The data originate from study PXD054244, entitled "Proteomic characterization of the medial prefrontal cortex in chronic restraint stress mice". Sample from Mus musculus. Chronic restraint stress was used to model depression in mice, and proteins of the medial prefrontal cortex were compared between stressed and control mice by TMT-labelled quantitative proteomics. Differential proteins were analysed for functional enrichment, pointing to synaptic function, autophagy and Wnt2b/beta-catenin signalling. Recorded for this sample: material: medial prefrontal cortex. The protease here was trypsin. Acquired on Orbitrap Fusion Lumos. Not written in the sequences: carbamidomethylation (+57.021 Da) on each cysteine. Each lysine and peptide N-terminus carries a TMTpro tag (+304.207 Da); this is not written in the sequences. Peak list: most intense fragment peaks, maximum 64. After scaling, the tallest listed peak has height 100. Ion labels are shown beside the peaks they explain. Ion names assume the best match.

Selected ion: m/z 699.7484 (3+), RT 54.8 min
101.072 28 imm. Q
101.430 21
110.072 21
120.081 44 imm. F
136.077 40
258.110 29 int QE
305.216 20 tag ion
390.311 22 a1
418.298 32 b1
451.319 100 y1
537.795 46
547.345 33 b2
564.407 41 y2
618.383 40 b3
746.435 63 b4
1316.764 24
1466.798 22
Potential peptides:
#1 LEAQEQAFLAQLK (high)
PTMs: only the fixed ones
Elemental formula: C83[13C]14H159N19[15N]4O27
Theoretical neutral mass: 2096.2127 Da
Intensity explained: 72%
Bond coverage: 6 of 12
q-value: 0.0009
Observed mass: 2096.223 Da
Order not shown by the fragments: E5-Q11